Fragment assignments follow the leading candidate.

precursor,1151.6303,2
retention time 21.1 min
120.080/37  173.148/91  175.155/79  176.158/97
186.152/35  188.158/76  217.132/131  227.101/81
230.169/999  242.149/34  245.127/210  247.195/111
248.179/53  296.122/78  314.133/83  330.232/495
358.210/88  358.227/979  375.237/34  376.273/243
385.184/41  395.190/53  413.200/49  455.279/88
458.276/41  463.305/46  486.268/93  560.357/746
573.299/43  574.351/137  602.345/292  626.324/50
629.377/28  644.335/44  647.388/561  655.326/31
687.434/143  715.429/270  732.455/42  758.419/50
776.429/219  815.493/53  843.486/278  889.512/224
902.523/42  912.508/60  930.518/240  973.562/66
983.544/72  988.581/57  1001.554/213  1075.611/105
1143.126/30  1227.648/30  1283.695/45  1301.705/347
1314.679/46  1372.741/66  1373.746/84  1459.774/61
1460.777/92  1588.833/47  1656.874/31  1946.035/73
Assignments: 120.080 imm. F, 217.132 internal PF-CO, 227.101 internal PE, 230.169 tag ion, 242.149 internal LQ, 245.127 internal PF, 296.122 internal PES-H2O, 314.133 internal PES, 330.232 a1, 358.210 internal PFL, 358.227 b1, 376.273 y1, 413.200 internal PESV, 455.279 b2, 463.305 y2, 486.268 internal PFLQ, 560.357 y3, 573.299 internal PFLQS, 574.351 a3, 602.345 b3, 629.377 y4-H2O, 644.335 internal PFLQSA, 647.388 y4, 655.326 internal PESVLE, 687.434 a4, 715.429 b4, 758.419 y5-H2O, 776.429 y5, 815.493 a5, 843.486 b5, 889.512 y6, 902.523 a6, 912.508 b6-H2O, 930.518 b6, 973.562 a7, 983.544 b7-H2O, 988.581 y7, 1001.554 b7, 1075.611 y8, 1143.126 precursor-NH3++, 1227.648 b9, 1283.695 y10-H2O, 1301.705 y10, 1314.679 b10, 1372.741 y11, 1373.746 y11 isotope, 1459.774 y12, 1460.777 y12 isotope
Ranked matches:
1) (+229.16)-QPFLQSAPESVLESPSK(+229.16), 0.99
Modifications: a TMT 6/10/11-plex tag on the N-terminus and a TMT 6/10/11-plex tag on K17 | Molecular formula: C98[13C]8H170N22[15N]2O32 | Calculated mass: 2301.2622 Da | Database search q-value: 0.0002 | Observed mass: 2301.246 Da

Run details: Digestion: trypsin. The fragments were produced by HCD.